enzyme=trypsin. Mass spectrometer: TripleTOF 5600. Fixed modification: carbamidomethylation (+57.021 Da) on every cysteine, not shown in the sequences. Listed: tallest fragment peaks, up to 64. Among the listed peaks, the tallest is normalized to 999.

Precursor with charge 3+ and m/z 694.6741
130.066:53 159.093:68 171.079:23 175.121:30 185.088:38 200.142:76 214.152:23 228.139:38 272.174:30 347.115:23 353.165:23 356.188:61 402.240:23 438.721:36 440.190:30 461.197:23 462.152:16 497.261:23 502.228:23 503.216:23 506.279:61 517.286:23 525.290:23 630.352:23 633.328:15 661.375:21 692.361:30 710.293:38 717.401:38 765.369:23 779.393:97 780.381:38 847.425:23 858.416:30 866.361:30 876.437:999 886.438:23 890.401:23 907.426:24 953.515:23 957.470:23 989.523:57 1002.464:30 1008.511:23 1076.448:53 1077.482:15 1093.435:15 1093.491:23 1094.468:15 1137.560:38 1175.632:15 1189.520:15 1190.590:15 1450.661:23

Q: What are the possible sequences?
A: NIQLYDCWLPSWSLMR
Confidence in the match: probable, 90%

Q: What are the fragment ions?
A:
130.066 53 ?
159.093 68 imm(W)
171.079 23 ?
175.121 30 y1
185.088 38 ?
200.142 76 a2
214.152 23 ?
228.139 38 ?
272.174 30 ?
347.115 23 ?
353.165 23 ?
356.188 61 b3
402.240 23 ?
438.721 36 y7++
440.190 30 ?
461.197 23 ?
462.152 16 ?
497.261 23 ?
502.228 23 ?
503.216 23 ?
506.279 61 y4
517.286 23 ?
525.290 23 ?
630.352 23 ?
633.328 15 ?
661.375 21 ?
692.361 30 y5
710.293 38 ?
717.401 38 ?
765.369 23 ?
779.393 97 y6
780.381 38 ?
847.425 23 ?
858.416 30 y7-H2O
866.361 30 ?
876.437 999 y7
886.438 23 ?
890.401 23 ?
907.426 24 ?
953.515 23 ?
957.470 23 ?
989.523 57 y8
1002.464 30 ?
1008.511 23 ?
1076.448 53 b8-NH3
1077.482 15 ?
1093.435 15 ?
1093.491 23 b8
1094.468 15 ?
1137.560 38 ?
1175.632 15 ?
1189.520 15 b9-NH3
1190.590 15 ?
1450.661 23 y11

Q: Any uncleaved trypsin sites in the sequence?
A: No site was missed.

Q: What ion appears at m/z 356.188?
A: For m/z 356.188, the assignment is b3: the first 3 residues (NIQ), charge 1+.

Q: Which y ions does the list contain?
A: y1, y4, y5, y6, y7, y8 and y11.